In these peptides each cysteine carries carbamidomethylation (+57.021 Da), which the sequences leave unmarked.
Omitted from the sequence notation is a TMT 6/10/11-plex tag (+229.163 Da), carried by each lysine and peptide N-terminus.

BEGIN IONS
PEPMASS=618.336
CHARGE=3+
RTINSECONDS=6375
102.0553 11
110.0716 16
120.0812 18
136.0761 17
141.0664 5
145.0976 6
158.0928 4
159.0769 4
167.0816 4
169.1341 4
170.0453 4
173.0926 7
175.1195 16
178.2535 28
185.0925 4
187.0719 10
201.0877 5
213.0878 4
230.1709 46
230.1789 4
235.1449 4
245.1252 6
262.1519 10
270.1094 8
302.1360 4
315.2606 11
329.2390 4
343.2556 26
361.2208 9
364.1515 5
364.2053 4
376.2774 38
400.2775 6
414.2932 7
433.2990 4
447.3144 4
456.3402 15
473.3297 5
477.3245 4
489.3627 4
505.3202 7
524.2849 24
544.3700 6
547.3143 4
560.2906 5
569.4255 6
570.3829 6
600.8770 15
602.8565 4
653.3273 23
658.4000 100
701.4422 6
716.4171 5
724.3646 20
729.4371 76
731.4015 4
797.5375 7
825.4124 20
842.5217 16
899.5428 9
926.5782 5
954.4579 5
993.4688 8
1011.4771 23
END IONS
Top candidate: IISDALGETAEYVSR (0.99)
Calculated mass: 1851.9781 Da; Cleavages seen: 13 of 14; Protein's organism: Desulfitobacterium hafniense; Cleavage: one end was not made by the enzyme; Residues the ladder does not order: S3-D4
Ion assignments: b4 658.40; b5 729.44; tag ion 230.17; b1 343.26; y4 524.28; y5 653.33; y9 1011.48; y6 724.36; y7 825.41; immonium Y 136.08; y1 175.12; b6 842.52; b2 456.34; a1 315.26; immonium E 102.06; y2 262.15; DA internal 187.07; b7 899.54; y3 361.22; y9-H2O 993.47; TA internal 173.09; a5 701.44; y2-NH3 245.13; TA-CO internal 145.10; AE internal 201.09; AEY internal 364.15; y8 954.46; y1-NH3 158.09; ETA internal 302.14; DA-CO internal 159.08

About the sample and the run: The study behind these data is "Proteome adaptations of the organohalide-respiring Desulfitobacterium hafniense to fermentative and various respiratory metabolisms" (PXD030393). Sample: Desulfitobacterium hafniense DCB-2. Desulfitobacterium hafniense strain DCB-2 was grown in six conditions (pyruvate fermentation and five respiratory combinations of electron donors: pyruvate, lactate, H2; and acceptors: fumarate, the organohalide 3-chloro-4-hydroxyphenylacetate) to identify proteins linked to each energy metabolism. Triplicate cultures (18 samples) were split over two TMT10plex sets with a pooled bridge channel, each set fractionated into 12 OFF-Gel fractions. Recorded for this sample: strain: DCB-2; material: cells; extract: OFF-Gel peptide fraction; fraction: 01. Proteolysis: trypsin. For these measurements the instrument was Orbitrap Fusion Lumos and fragmentation was done by HCD.